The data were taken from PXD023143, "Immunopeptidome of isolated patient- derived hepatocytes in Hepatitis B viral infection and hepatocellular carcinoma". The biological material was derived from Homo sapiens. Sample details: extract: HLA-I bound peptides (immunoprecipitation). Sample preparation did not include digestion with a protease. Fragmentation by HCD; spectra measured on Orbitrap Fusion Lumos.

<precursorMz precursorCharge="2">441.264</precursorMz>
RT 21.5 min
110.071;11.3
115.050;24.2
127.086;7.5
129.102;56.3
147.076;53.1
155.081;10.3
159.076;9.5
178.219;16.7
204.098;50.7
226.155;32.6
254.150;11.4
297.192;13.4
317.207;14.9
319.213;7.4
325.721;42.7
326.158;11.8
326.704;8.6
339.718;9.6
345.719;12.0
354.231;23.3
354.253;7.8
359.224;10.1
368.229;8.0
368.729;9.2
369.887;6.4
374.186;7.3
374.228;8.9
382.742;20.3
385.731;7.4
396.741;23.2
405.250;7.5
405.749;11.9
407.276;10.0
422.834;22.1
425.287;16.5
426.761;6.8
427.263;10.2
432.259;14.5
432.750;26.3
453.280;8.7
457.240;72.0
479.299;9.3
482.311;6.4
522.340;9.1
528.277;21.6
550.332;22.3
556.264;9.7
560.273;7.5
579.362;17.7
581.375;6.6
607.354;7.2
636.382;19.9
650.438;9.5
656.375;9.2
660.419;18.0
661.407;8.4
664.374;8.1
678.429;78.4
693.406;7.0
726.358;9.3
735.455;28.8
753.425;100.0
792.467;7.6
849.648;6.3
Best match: KPKAPGVGGA - high, 99%
Mods: none; Formula: C39H68N12O11; Theoretical neutral mass: 880.5131 Da; Explained intensity: 63%; Protein: Elastin (ELN, P15502); Organism: Homo sapiens; Precursor neutral mass: 880.513 Da
Peaks accounted for: y2 147.08, y3 204.10, y6 457.24, y7 528.28, y8 656.38, y9 753.43, b2 226.16, b3 354.25, b4 425.29, b5 522.34, b6 579.36, b7 678.43, b7++ 339.72, b8 735.46, b8++ 368.23, b9 792.47, b9++ 396.74, b4-H2O 407.28, b7-H2O 660.42, b7-NH3 661.41, b8-H2O++ 359.22, a7 650.44, precursor-H2O++ 432.26, precursor-NH3++ 432.75, GG internal 115.05, PG-CO internal 127.09, PG internal 155.08, PGV internal 254.15, PKA internal 297.19, PKAPGV internal 550.33